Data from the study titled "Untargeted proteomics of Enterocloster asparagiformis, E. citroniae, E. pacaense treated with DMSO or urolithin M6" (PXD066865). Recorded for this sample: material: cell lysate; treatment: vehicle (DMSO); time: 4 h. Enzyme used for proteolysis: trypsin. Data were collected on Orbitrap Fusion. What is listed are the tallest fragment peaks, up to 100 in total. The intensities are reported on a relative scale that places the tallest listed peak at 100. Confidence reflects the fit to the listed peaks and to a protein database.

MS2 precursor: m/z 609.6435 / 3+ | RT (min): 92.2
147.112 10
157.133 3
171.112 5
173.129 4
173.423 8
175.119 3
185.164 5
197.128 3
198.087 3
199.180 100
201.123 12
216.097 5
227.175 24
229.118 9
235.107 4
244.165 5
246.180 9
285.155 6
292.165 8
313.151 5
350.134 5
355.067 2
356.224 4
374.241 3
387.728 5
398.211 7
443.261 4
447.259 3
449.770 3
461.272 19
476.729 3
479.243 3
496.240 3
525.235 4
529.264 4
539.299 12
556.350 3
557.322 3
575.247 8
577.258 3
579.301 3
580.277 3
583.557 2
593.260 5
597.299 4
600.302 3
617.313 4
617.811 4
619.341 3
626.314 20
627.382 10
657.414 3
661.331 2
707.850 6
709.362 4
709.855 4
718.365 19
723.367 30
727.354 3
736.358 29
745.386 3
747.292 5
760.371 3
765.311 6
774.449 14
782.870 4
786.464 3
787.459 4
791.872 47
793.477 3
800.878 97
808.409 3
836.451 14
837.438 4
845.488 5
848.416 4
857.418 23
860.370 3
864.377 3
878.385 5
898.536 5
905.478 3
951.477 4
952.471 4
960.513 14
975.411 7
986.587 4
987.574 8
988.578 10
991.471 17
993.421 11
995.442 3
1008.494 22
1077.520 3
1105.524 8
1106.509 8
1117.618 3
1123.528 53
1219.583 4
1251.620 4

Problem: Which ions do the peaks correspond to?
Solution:
147.11	y_1 +K
246.18	y_2 +V
374.24	y_3 +Q
461.27	y_4 +S
723.37	y_6 +DF
836.45	y_7 +L
951.48	y_8 +D
1008.49	y_9 +G
1123.53	y_10 +N[Deamidated]
1251.62	y_11 +K
626.31	y_11²⁺
707.85	y_12²⁺ +Y
736.36	y_13²⁺ +G
800.88	y_14²⁺ +E
857.42	y_15²⁺ +I
227.18	b_2 +LI
991.47	b_9
496.24	b_9²⁺
1219.58	b_11 +LD
443.26	y_4-H2O
1105.52	y_10-H2O
1106.51	y_10-NH3
617.31	y_11-H2O²⁺
791.87	y_14-H2O²⁺
848.42	y_15-H2O²⁺
782.87	b_14-NH3²⁺
199.18	a_2
198.09	SQ-H2O internal
201.12	DL-CO internal
216.10	SQ internal
229.12	DL internal
235.11	FS internal
292.17	YK internal
350.13	EGY internal
617.81	y_11-H2O²⁺ M+1

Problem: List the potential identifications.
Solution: LIEGYKN[Deamidated]GDLDFSQVK, almost certain

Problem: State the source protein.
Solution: Glucosamine-6-phosphate deaminase (nagB, C0CVT2, [Clostridium] asparagiforme), residues 47 to 62.